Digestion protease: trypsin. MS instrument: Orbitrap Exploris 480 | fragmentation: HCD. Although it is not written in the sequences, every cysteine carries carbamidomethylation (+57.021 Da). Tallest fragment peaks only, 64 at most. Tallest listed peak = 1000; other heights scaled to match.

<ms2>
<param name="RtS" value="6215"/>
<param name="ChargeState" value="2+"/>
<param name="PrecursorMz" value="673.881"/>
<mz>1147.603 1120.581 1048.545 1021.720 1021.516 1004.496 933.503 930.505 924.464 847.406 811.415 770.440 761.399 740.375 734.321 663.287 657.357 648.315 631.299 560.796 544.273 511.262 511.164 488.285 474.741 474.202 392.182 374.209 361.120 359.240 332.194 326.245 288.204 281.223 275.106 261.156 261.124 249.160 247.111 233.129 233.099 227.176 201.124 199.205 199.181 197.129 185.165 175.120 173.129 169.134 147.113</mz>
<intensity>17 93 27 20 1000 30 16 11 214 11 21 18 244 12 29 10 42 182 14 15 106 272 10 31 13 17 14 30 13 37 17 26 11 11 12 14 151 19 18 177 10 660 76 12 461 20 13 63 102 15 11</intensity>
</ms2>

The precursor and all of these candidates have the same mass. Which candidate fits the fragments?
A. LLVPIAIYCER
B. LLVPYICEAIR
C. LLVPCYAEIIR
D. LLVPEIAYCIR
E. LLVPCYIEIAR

Option B, LLVPYICEAIR. Tally of matched b and y ions: 8 for A, 13 for B, 9 for C, 9 for D and 10 for E.

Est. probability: 99%
Peak identities: y8 1021.516, b2 227.176, a2 199.181, y8++ 511.262, y6 761.399, y7 924.464, y5 648.315, internal PY-CO 233.129, internal PY 261.124, y9 1120.581, y1 175.120, y3 359.240, y4 488.285, y8-NH3 1004.496, internal PYI 374.209, internal PYICEA 734.321, b3 326.245, internal VP 197.129, internal ICEA 474.202, internal VP-CO 169.134, y9++ 560.796, internal CEA 361.120, y2 288.204
Likely co-fragmented peptide: SLVDYLLPDANK, charge 2, m/z 674.36; its peaks: y1 147.113, b2 201.124, y2 261.156, y3 332.194, y5 544.273, y6 657.357, y7 770.440, y8 933.503, y10 1147.603